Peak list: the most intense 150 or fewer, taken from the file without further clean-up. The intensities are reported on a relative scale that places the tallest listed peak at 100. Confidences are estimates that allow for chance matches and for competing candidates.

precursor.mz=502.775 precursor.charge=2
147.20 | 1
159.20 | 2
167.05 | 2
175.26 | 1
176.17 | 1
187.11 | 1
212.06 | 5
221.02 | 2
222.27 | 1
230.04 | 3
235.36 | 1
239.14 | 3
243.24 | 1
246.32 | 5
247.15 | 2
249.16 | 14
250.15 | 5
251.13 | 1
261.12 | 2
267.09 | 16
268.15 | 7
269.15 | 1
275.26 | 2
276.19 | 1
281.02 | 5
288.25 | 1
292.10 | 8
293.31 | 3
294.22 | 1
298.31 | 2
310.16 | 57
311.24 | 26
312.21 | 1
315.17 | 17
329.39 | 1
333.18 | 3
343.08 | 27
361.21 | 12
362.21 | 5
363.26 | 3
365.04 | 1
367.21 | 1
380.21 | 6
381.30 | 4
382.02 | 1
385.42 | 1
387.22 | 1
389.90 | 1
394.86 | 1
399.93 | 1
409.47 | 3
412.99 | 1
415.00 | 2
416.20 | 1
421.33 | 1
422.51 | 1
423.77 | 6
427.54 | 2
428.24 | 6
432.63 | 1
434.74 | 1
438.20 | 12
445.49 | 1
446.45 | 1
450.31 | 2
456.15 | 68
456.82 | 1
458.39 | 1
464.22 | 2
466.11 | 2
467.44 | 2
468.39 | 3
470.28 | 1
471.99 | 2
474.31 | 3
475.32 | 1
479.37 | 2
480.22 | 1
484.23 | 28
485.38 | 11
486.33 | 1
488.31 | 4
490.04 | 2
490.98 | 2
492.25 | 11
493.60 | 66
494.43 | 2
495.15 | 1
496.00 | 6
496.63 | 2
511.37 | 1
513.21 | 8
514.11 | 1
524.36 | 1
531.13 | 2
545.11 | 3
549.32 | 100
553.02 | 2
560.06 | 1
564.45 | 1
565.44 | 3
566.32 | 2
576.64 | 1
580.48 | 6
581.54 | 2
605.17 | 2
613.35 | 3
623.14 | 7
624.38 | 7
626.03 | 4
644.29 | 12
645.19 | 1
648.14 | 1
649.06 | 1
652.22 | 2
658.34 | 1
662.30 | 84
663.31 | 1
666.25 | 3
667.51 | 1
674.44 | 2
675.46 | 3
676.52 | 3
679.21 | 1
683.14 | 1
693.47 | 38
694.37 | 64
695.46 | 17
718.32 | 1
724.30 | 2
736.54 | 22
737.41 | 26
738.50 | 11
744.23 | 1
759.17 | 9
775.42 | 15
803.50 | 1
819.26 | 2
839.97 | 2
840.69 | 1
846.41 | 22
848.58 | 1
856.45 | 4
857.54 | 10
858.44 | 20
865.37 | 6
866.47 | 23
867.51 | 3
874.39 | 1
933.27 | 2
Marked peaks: 361.21 is y(3) +DVK, 492.25 is y(4) +M, 549.32 is y(5) +G, 662.30 is y(6) +I, 775.42 is y(7) +I, 846.41 is y(8) +A, 230.04 is b(3) +ASA, 343.08 is b(4) +I, 456.15 is b(5) +I, 513.21 is b(6) +G, 644.29 is b(7) +M, 858.44 is b(9) +DV, 531.13 is y(5)-H2O, 212.06 is b(3)-H2O, 438.20 is b(5)-H2O, 315.17 is a(4), 428.24 is a(5), 493.60 is parent-H2O^2, 514.11 is b(6) iso1, 645.19 is b(7) iso1, 663.31 is y(6) iso1
Candidates, best first:
* ASAIIGMDVK (confidence 99%)
Formula: C43H77N11O14S; Explained intensity: 45%; Bond coverage: 7 of 9; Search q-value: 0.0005; Precursor neutral mass: 1003.535 Da

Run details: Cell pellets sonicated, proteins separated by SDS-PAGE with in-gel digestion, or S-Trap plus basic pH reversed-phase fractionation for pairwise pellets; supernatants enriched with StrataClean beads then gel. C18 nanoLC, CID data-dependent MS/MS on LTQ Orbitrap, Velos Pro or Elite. Sample details: medium: YCFA medium. The protease used was trypsin. Tandem mass spectra were obtained by CID. The fragment scans are low resolution (about ±0.5 m/z).